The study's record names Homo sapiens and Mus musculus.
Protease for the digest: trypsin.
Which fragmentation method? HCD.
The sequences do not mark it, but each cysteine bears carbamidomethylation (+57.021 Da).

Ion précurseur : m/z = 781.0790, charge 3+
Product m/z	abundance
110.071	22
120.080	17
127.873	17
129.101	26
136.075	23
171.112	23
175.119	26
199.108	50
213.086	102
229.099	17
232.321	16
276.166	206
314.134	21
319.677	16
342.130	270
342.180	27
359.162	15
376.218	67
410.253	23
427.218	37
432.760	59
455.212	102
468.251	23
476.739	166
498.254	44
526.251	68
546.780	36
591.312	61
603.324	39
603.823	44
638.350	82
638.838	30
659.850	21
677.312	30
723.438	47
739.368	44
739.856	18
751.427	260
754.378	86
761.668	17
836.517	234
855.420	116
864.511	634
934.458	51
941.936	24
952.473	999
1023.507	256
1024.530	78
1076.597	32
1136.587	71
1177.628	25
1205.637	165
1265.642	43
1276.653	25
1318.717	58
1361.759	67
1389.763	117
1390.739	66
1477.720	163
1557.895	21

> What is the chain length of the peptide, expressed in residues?
21 residues in total.

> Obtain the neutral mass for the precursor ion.
With 1.00728 as the proton mass, (m/z − 1.00728) × 3 = 2340.215 Da.

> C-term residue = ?
R, arginine.

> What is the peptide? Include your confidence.
1) GRPVPMLIPDELAPTYSLDTR	secure

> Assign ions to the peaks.
175.119 [y1], 276.166 [y2], 591.312 [y5], 754.378 [y6], 855.420 [y7], 952.473 [y8], 476.739 [y8 2+], 1023.507 [y9], 1136.587 [y10], 1265.642 [y11], 1477.720 [y13], 739.368 [y13 2+], 410.253 [b4], 638.350 [b6], 319.677 [b6 2+], 751.427 [b7], 376.218 [b7 2+], 864.511 [b8], 432.760 [b8 2+], 1076.597 [b10], 1205.637 [b11], 603.324 [b11 2+], 1318.717 [b12], 659.850 [b12 2+], 1389.763 [b13], 934.458 [y8-H2O], 1024.530 [b19-H2O 2+], 723.438 [a7], 836.517 [a8], 1361.759 [a13], 171.112 [internal PT-CO], 199.108 [internal PT], 213.086 [internal PD], 229.099 [internal PM], 342.130 [internal PDE], 455.212 [internal IPDE], 526.251 [internal PDELA], 677.312 [internal PTYSLD], 136.075 [imm Y], 603.823 [b11 2+ isotope]

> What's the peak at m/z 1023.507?
m/z 1023.507 is assigned as y9, that is, the last 9 residues (APTYSLDTR), charge 1+.

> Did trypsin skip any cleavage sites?
Zero missed sites.

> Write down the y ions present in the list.
y1, y2, y5, y6, y7, y8, y9, y10, y11 and y13.

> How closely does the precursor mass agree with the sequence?
theoretical_mz=781.0789; error=+0.2 ppm.